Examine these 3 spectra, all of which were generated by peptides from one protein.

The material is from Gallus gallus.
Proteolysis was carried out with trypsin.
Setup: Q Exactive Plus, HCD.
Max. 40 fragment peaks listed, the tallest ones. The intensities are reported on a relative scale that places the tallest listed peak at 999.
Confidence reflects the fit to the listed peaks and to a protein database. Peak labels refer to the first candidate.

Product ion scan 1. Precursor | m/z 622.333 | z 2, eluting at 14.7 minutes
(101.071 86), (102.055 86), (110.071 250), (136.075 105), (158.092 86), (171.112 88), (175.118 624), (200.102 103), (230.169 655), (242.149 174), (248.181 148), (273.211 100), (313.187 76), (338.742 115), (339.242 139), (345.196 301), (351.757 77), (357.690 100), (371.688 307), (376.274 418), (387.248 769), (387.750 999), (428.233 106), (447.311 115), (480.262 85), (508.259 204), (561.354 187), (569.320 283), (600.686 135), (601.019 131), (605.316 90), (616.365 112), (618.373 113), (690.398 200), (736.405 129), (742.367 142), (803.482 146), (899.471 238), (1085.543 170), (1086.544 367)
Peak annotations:
- y1, 175.118
- y6, 736.405
- y7, 899.471
- b1, 345.196
- b2, 508.259
- b3, 605.316
- b4, 742.367
- b4^2, 371.688
- b5^2, 428.233
- y1-17, 158.092
- a2, 480.262
- imm. H, 110.071
- imm. Y, 136.075
- tag ion, 230.169
First choice: [TMT6plex]-DYPHLVDR
Assignment confidence: confident, 99%

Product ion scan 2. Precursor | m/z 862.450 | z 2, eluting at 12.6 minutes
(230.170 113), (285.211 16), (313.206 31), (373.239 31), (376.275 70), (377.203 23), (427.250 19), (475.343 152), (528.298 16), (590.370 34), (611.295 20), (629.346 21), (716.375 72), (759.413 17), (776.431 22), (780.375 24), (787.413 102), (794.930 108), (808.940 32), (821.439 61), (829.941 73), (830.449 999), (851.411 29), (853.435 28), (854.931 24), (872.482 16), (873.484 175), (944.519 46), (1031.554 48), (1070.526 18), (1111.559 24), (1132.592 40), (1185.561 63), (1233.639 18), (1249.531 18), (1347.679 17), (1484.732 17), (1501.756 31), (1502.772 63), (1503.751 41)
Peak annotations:
- y1, 376.275
- y2, 475.343
- y3, 590.370
- y5, 776.431
- y6, 873.484
- y7, 944.519
- y8, 1031.554
- y9, 1132.592
- y10, 1233.639
- y11, 1347.679
- b1, 377.203
- b5, 780.375
- b6, 851.411
- y5-17, 759.413
- b2-64, 427.250
- b3-64, 528.298
- b4-64, 629.346
- b5-64, 716.375
- b6-64, 787.413
- b9-64, 1070.526
- b10-64, 1185.561
- precursor-64^2, 830.449
- precursor-18^2, 853.435
- tag ion, 230.170
First choice: [TMT6plex]-M[Oxidation]NTTSAPGEDVK[TMT6plex]
Assignment confidence: confident, 99%

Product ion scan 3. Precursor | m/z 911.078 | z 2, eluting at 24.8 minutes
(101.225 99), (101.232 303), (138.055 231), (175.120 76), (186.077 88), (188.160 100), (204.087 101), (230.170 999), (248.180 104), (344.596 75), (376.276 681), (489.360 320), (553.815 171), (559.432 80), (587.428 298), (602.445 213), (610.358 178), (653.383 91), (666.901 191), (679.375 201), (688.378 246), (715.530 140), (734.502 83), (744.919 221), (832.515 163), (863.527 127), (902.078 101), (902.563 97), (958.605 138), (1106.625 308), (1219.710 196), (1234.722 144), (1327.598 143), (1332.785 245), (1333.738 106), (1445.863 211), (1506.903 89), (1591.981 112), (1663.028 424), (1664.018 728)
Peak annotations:
- y1, 376.276
- y2, 489.360
- y3, 602.445
- y4, 715.530
- y6, 958.605
- y8, 1234.722
- b1, 587.428
- b2, 734.502
- b5, 1106.625
- b5^2, 553.815
- b6, 1219.710
- b6^2, 610.358
- b7, 1332.785
- b7^2, 666.901
- b8, 1445.863
- a1, 559.432
- precursor-18^2, 902.078
- precursor-17^2, 902.563
- tag ion, 230.170
First choice: [TMT6plex]-K[TMT6plex]FENEIILK[TMT6plex]
Assignment confidence: confident, 99%

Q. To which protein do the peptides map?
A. Dedicator of cytokinesis 2 (DOCK2, A0A8V0Y6F6).